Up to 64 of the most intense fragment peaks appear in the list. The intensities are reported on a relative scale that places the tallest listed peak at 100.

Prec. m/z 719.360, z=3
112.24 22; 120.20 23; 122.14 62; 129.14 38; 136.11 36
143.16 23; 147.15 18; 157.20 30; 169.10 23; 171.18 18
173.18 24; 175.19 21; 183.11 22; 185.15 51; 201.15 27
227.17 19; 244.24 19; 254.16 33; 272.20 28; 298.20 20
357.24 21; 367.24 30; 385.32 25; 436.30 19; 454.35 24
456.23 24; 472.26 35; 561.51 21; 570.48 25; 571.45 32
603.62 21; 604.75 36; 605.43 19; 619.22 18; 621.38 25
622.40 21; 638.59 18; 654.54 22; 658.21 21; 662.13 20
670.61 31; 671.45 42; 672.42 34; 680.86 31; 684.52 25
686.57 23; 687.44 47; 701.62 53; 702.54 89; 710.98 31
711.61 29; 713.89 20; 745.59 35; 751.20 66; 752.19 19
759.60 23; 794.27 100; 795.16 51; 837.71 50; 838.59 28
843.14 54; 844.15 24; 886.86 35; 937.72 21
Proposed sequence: SPSLSPSPPS[Phospho]PLEKTPLGER
Confidence in the match: 0.80
Next best: SPSLSPSPPSPLEKT[Phospho]PLGER (prob. 0.20)
The doubt is over which residue is modified.
Species: Homo sapiens
Measured neutral mass: 2155.058 Da
Peak assignments (best match): y1 175.19 | y5 571.45 | y10++ 570.48 | y12++ 702.54 | y13++ 751.20 | y15++ 843.14 | y16++ 886.86 | b2 185.15 | b3 272.20 | b4 385.32 | b5 472.26 | y14-H3PO4++ 745.59 | y16-H3PO4++ 837.71 | y18-H3PO4++ 937.72 | b3-H2O 254.16 | b4-H2O 367.24 | b5-H2O 454.35 | a3 244.24 | a4 357.24 | a2 or y1-H2O 157.20 | y14++ or y15-H3PO4++ 794.27

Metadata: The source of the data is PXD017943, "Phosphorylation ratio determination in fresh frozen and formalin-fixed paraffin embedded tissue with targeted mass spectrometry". Material from Homo sapiens was analysed. Conditions of this sample: material: formalin-fixed paraffin-embedded brain tissue; clinical group: normal brain. Measured on Orbitrap Fusion Lumos. Expect fragment mass errors of up to 0.5 m/z.